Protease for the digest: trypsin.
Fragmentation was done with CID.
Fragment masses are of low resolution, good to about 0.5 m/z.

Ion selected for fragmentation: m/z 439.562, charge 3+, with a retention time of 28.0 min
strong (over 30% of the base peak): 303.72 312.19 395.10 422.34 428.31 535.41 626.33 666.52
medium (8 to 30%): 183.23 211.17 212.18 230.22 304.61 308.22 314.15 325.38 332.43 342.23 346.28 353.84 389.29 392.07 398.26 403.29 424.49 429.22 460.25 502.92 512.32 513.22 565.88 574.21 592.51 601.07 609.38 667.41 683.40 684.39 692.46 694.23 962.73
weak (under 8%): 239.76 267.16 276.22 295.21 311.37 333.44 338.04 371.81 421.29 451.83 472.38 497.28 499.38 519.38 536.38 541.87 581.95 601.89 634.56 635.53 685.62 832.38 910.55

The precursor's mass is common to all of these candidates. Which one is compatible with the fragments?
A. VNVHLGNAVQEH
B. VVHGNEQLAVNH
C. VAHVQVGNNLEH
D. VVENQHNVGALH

C fits best.

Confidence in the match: 99%
Interpreted peaks: 398.26 = y3; 512.32 = y4; 626.33 = y5; 683.40 = y6; 342.23 = y6^2; 392.07 = y7^2; 910.55 = y8; 574.21 = y10^2; 308.22 = b3; 535.41 = b5; 634.56 = b6; 346.28 = b7^2; 403.29 = b8^2; 460.25 = b9^2; 267.16 = y2-H2O; 389.29 = b4-H2O; 609.38 = y11^2 or y5-NH3; 536.38 = b5 isotope